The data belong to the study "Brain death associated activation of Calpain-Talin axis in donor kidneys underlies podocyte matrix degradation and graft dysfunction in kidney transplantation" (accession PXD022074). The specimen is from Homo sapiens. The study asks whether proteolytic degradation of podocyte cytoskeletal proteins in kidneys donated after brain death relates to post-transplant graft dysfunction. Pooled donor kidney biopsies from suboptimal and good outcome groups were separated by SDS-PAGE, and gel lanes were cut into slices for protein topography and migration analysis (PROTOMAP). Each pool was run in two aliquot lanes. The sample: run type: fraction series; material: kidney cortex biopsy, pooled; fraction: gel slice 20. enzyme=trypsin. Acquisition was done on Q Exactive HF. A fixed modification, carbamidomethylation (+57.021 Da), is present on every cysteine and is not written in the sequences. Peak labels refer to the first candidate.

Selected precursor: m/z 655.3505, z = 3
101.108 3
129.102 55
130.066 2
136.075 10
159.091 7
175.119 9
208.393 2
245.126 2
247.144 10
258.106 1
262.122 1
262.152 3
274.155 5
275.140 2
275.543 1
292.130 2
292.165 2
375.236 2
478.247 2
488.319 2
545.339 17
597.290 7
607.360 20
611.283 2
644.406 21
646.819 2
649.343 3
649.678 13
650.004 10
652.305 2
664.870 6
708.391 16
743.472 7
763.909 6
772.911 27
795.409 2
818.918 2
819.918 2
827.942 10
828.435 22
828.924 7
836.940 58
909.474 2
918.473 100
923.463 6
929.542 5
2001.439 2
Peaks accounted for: 175.119 -> y1 +R; 262.152 -> y2 +S; 375.236 -> y3 +L; 488.319 -> y4 +L; 545.339 -> y5 +G; 644.406 -> y6 +V; 743.472 -> y7 +V; 929.542 -> y8 +W; 607.360 -> y10++ +RQ; 664.870 -> y11++ +D; 708.391 -> y12++ +S; 772.911 -> y13++ +E; 836.940 -> y14++ +Q; 918.473 -> y15++ +Y; 292.165 -> b2 +KY; 275.140 -> b4++ +QE; 611.283 -> b9++; 795.409 -> b13++; 245.126 -> y2-NH3; 763.909 -> y13-H2O++; 827.942 -> y14-H2O++; 828.435 -> y14-NH3++; 909.474 -> y15-H2O++; 274.155 -> b2-H2O; 652.305 -> b10-NH3++; 101.108 -> a1; 649.343 -> prec-H2O+++; 649.678 -> prec-NH3+++; 258.106 -> internal QE; 292.130 -> internal YQ; 136.075 -> Y immonium; 159.091 -> W immonium
Peptide: KYQESDRQWVVGLLSR (confident, 99%)
PTMs: none
Elemental formula: C87H138N26O26
Matched intensity: 78%
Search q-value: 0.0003
Source protein: N-acetyltransferase 8 (NAT8, Q9UHE5)
Protein's organism: Homo sapiens